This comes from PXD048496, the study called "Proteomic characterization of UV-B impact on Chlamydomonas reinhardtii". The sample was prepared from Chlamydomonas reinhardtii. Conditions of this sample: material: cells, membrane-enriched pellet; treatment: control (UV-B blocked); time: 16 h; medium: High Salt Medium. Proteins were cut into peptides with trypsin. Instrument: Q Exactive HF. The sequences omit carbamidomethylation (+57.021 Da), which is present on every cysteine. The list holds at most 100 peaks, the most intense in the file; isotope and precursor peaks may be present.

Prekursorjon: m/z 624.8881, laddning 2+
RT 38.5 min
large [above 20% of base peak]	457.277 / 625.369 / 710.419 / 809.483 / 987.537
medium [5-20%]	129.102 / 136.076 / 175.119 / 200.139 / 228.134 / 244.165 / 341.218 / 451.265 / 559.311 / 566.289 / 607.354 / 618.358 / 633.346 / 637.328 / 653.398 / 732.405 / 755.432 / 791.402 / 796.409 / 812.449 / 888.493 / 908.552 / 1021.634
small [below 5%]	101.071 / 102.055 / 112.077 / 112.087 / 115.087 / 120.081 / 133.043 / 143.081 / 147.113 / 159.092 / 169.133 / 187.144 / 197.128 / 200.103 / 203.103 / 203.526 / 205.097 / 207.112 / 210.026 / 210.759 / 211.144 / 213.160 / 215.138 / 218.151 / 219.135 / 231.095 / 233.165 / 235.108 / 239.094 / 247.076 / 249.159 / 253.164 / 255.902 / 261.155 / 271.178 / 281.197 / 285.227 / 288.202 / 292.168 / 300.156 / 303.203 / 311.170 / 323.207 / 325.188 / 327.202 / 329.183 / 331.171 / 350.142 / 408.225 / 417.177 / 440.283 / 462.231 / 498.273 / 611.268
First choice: NILVVGPVPGK[+27.9949]K
Estimated probability: 90%
Chemical formula: C58H101N15O15
Error: +1.2 ppm
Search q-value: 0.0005
Source protein: Cytochrome f (petA, P23577)
Protein's organism: Chlamydomonas reinhardtii
Residues the ladder does not order: N1-I2, P7-V8, P9-G10
What each peak is:
m/z 147.113: y1
m/z 303.203: y2
m/z 457.277: y4
m/z 653.398: y6
m/z 327.202: y6++
m/z 710.419: y7
m/z 809.483: y8
m/z 908.552: y9
m/z 1021.634: y10
m/z 228.134: b2
m/z 341.218: b3
m/z 440.283: b4
m/z 129.102: y1-H2O
m/z 323.207: b3-H2O
m/z 200.139: a2
m/z 169.133: int. PV-CO
m/z 197.128: int. PV
m/z 213.160: int. LV
m/z 311.170: int. PGK[+27.9949]